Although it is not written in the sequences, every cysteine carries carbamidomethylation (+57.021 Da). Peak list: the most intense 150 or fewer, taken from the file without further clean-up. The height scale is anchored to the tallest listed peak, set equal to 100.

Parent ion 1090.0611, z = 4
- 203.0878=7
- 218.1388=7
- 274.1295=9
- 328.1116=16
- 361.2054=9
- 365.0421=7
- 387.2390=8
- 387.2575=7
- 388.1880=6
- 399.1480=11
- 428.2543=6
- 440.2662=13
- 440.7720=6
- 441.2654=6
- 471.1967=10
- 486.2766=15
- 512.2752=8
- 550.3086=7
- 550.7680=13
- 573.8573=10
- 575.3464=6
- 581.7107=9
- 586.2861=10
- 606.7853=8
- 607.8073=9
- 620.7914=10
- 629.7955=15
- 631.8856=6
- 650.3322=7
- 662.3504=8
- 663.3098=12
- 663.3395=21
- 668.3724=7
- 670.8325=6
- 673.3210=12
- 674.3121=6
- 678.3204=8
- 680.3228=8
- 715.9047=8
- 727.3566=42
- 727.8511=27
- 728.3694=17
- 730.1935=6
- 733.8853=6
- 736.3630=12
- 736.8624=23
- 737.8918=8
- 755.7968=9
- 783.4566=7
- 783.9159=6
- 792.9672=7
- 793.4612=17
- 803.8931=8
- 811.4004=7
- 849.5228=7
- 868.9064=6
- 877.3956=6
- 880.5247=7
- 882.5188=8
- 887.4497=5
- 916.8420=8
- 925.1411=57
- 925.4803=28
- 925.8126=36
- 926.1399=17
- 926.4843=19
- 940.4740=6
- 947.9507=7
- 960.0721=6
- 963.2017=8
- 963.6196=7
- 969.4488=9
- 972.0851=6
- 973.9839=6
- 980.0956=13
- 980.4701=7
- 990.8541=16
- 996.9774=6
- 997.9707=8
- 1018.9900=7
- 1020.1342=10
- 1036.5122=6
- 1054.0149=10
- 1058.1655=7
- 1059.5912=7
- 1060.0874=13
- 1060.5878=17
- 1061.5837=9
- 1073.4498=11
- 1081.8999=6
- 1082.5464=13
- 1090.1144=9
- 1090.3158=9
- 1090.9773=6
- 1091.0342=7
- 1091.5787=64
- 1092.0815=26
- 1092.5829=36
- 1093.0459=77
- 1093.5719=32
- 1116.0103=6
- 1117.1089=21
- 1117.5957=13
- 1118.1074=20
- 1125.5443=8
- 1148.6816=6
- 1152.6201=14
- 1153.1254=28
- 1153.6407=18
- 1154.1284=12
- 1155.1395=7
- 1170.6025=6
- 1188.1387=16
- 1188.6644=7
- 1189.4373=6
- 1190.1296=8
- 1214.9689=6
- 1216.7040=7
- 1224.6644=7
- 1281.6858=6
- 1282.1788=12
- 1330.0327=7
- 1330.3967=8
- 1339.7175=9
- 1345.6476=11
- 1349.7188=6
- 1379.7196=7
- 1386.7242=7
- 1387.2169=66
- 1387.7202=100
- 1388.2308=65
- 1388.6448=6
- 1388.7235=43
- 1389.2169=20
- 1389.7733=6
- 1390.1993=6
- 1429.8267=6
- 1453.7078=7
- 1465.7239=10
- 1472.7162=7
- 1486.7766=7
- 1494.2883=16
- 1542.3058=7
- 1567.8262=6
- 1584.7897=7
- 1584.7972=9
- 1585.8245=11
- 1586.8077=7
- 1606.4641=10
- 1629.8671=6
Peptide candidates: {"AMAVLTDHPYASLTLPDDAAADCLFLRPGQPGLPPFLLHR": 0.90}
Modified residues: only the fixed ones | Monoisotopic mass: 4356.2188 Da | Share of listed intensity explained: 37% | Bonds covered: 12 of 39
Peak labels: 440.2662 [y7 2+]; 792.9672 [y14 2+]; 1059.5912 [y18 2+]; 1117.1089 [y19 2+]; 1152.6201 [y20 2+]; 1188.1387 [y21 2+]; 1387.2169 [y25 2+]; 925.1411 [y25 3+]; 1494.2883 [y27 2+]; 1629.8671 [y30 2+]; 203.0878 [b2]; 486.2766 [b5]; 736.3630 [b14 2+]; 1584.7972 [b15]; 1542.3058 [y28-NH3 2+]; 1585.8245 [y29-NH3 2+]; 1453.7078 [b14-H2O]; 727.3566 [b14-H2O 2+]; 783.9159 [b15-H2O 2+]; 1054.0149 [b21-H2O 2+]; 328.1116 [int PDD]; 399.1480 [int PDDA]; 440.7720 [y7 2+ M+1]; 925.4803 [y25 3+ M+1]; 925.8126 [y25 3+ M+2]; 926.1399 [y25 3+ M+3]; 1060.0874 [y18 2+ M+1]; 1060.5878 [y18 2+ M+2]; 1153.1254 [y20 2+ M+1]; 1387.7202 [y25 2+ M+1]; 1388.2308 [y25 2+ M+2]; 1388.7235 [y25 2+ M+3]

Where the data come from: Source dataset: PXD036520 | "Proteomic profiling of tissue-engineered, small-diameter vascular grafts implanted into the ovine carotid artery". The sample is from Ovis aries. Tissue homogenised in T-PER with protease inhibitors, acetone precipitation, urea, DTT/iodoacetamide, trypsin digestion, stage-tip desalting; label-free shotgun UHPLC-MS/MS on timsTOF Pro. The protease here was trypsin. The measurements were made on timsTOF Pro.